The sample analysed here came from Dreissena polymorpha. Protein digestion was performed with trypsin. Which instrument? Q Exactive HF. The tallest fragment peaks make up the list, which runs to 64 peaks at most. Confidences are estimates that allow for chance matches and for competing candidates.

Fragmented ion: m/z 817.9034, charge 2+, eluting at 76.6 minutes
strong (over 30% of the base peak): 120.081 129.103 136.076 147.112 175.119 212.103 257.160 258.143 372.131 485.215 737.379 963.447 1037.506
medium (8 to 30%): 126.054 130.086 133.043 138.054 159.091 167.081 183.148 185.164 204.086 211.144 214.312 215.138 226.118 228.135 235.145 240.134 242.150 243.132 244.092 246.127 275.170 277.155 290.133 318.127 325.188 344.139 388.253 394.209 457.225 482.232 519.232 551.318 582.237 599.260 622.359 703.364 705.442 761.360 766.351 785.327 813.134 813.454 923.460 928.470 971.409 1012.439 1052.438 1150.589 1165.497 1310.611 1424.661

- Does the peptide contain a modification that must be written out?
  Yes. To be listed: carbamidomethylation on C4.

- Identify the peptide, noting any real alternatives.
  IPNC(+57.02)LNWDAYLQK
Confidence: 99%

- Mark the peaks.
  y1-H2O = 129.103, y1-NH3 = 130.086, imm C(cam) = 133.043, imm Y = 136.076, y1 = 147.112, imm W = 159.091, a2 = 183.148, b2 = 211.144, PN internal = 212.103, LN internal = 228.135, LQ internal = 242.150, y2-H2O = 257.160, y2-NH3 = 258.143, y2 = 275.170, YL internal = 277.155, b3 = 325.188, PNC(+57.02) internal = 372.131, y3 = 388.253, a4 = 457.225, b4 = 485.215, y4 = 551.318, PNC(+57.02)LN internal = 599.260, y5 = 622.359, y6 = 737.379, y12^2 = 761.360, y7 = 923.460, y8 = 1037.506, y9 = 1150.589, y10 = 1310.611, y11 = 1424.661

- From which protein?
  ENPP1-3/EXOG-like endonuclease/phosphodiesterase domain-containing protein (DPMN_104842, A0A9D4HG39), residues 1460 to 1472.

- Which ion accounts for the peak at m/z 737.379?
  m/z: 737.379 | Ion: y6 | Description: the last 6 residues (DAYLQK), charge 1+